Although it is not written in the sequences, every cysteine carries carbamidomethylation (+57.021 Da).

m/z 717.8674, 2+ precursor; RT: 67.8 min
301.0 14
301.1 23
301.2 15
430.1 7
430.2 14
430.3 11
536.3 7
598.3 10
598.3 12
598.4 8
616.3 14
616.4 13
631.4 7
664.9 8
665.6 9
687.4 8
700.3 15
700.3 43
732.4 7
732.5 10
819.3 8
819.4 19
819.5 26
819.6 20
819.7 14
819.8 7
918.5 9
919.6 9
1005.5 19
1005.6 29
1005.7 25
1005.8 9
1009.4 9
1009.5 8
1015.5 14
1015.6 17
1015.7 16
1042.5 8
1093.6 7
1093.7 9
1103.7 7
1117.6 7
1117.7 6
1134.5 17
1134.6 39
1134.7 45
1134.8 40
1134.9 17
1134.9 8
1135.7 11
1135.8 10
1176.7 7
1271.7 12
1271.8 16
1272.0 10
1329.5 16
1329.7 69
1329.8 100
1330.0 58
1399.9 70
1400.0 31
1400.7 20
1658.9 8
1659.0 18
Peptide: YHESVSPIEFVK (90%)
Calculated monoisotopic mass: 1433.7191 Da | Mass error: +0.8 ppm | Intensity explained: 18% | Bonds covered: 7 of 11 | Observed mass: 1433.720 Da | Cleavage: one end was not made by the enzyme | Order not fixed by the main ion series: P7-E9, F10-K12
Peaks accounted for: 301.1 [b2]; 430.2 [b3]; 598.3 [b5-H2O]; 616.3 [b5]; 732.5 [y6]; 819.5 [y7]; 918.5 [y8]; 1005.6 [y9]; 1042.5 [b9]; 1117.6 [y10-NH3]; 1134.7 [y10]; 1271.8 [y11]

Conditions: The study covers Mycoplasmoides genitalium G37 and Mycoplasma mycoides subsp. capri str. GM12. Conditions of this sample: strain: JCVI-Syn3A; material: membrane-enriched cell fraction; genotype: synthetic minimal genome; medium: SP4 medium with 3 mg/mL maltose; time: stationary phase; extract: trypsin/Lys-C digest, C18 cleanup. Digested with trypsin. Data were collected on LTQ Orbitrap Velos Pro. Expect fragment mass errors of up to 0.5 m/z.